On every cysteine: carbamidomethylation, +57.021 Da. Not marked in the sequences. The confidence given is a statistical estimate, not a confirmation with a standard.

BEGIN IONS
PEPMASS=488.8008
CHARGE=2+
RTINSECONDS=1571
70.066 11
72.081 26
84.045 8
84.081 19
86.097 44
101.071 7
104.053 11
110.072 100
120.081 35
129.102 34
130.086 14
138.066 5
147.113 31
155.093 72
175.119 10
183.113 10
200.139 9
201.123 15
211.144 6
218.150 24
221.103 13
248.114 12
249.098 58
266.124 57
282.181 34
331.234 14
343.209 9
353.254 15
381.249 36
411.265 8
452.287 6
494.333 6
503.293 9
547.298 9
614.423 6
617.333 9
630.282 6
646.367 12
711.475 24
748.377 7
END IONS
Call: HQPLAVIAK - 99%
Modifications: none
Share of listed intensity explained: 73%
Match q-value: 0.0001
Source protein: Transketolase (TKT, A0A671VZ43)
Protein positions: 233-241
Protein's organism: Sparus aurata
Residues whose order the peaks leave open: H1-Q2, L4-A5
Peaks accounted for: y1 147.113; y2 218.150; y3 331.234; y6 614.423; y7 711.475; b2 266.124; b5 547.298; b6 646.367; y1-H2O 129.102; y1-NH3 130.086; y2-H2O 200.139; y2-NH3 201.123; b2-H2O 248.114; b2-NH3 249.098; internal PL 211.144; internal PLA 282.181; internal PLAV 381.249; internal PLAVI 494.333; Imm-P 70.066; Imm-V 72.081; Imm-Q-NH3 84.045; Imm-K-NH3 84.081; Imm-L/I 86.097; Imm-Q 101.071; Imm-H 110.072

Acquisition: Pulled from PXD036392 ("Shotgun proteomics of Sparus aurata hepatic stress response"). Sample species: Sparus aurata. Label-free shotgun proteomics of gilthead seabream liver to characterise the hepatic stress response. Three separate trials (overcrowding, repeated net handling with air exposure, and hypoxia) each compared a control group with a challenged group in triplicate tanks, with two fish sampled per tank. Experimental condition: material: liver; trial: overcrowding; time: 54 days. Proteins were subjected to digestion with trypsin. Measurements were performed with Q Exactive as the instrument.